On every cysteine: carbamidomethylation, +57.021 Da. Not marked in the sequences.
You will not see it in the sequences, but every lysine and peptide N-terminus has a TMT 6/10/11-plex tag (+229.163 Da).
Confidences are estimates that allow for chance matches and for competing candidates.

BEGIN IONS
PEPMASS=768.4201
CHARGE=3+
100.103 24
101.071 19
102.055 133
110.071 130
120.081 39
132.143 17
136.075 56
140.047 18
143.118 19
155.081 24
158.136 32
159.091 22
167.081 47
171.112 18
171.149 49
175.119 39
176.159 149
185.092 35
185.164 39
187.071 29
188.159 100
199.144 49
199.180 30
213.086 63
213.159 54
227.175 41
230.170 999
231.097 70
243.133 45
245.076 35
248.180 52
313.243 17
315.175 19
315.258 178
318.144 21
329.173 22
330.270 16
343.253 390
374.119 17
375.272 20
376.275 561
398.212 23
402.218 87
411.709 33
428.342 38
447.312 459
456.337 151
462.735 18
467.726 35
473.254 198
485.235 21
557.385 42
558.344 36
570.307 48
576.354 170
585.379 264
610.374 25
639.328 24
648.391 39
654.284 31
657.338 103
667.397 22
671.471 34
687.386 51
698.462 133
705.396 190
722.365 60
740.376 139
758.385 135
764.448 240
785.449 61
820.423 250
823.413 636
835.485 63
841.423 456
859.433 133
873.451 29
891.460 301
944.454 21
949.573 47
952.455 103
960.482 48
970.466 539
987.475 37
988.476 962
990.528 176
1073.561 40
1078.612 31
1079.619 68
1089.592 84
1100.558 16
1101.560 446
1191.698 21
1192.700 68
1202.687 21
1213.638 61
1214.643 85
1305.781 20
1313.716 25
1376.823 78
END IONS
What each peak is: {"y1 +K": 376.275, "y2 +A": 447.312, "y3 +E": 576.354, "y4 +E": 705.396, "y5 +D": 820.423, "y6 +A": 891.460, "y7 +V": 990.528, "y8 +V": 1089.592, "y9 +I": 1202.687, "b2 +GD": 402.218, "b3 +A": 473.254, "b4 +P": 570.307, "b5 +S": 657.338, "b6 +T": 758.385, "b7 +T": 859.433, "b8 +E": 988.476, "b9 +I": 1101.560, "b10 +I": 1214.643, "b11 +V": 1313.716, "y3-H2O": 558.344, "y4-H2O": 687.386, "y6-H2O": 873.451, "b5-H2O": 639.328, "b6-H2O": 740.376, "b7-H2O": 841.423, "b8-H2O": 970.466, "a8": 960.482, "a9": 1073.561, "internal VA-CO": 143.118, "internal PS-H2O": 167.081, "internal VA": 171.112, "internal VV-CO": 171.149, "internal PS": 185.092, "internal IV-CO": 185.164, "internal DA": 187.071, "internal VV": 199.144, "internal II-CO": 199.180, "internal TE-H2O": 213.086, "internal IV": 213.159, "internal II": 227.175, "internal TE": 231.097, "internal EI": 243.133, "internal DE": 245.076, "internal DEE": 374.119, "immonium E": 102.055, "intact tag": 230.170}
Interpretation: GDAPSTTEIIVVADEEAK
Assignment confidence: 99%
Lower-ranked matches: n/a
Modified residues: only the fixed ones | Elemental formula: C94[13C]8H169N21[15N]2O36 | Error: +3.3 ppm | Matched intensity: 66% | Cleavages seen: 16 of 17 | Protein match: FERM adjacent domain-containing protein (NEMVEDRAFT_v1g171267, A7SJJ2) | Residues: 40-57 | Protein's organism: Nematostella vectensis | Neutral mass: 2302.238 Da | Order taken from the database: G1-D2

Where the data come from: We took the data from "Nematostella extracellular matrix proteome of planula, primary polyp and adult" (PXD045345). The sample analysed here came from Nematostella vectensis. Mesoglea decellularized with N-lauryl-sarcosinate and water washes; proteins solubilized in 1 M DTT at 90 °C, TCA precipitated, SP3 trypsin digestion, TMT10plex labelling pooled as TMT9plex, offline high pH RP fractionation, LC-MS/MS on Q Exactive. Sample details: material: decellularized mesoglea (extracellular matrix). The proteins had been digested by trypsin. The peptides were measured on Q Exactive.